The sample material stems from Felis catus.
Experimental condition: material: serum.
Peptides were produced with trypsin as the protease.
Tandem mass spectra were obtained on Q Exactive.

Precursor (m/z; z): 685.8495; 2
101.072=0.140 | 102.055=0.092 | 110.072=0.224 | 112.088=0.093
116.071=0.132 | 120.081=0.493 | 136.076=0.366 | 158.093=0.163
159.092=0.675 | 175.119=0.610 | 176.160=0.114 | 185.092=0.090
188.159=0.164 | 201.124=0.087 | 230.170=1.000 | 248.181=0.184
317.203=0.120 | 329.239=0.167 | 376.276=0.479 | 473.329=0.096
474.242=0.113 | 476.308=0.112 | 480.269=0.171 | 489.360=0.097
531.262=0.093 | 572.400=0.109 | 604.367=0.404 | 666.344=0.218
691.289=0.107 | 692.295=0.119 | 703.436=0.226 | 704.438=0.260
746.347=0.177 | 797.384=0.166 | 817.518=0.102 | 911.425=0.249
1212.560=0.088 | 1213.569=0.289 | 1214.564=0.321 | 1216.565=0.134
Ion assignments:
- 175.119: y1
- 317.203: b1
- 480.269: b2
- 666.344: b3
- 797.384: b4
- 911.425: b5
- 158.093: y1-17
- 112.088: imm. R-17
- 136.076: imm. Y
- 159.092: imm. W
- 230.170: intact tag
Proposed peptide: (+229.16)-SYWMNWVR
Confidence in the match: confident, 99%
Next best: none in contention
Mods: a TMT 6/10/11-plex tag on the N-terminus
Theoretical neutral mass: 1369.6804 Da
Mass error: +2.9 ppm
Intensity explained: 42%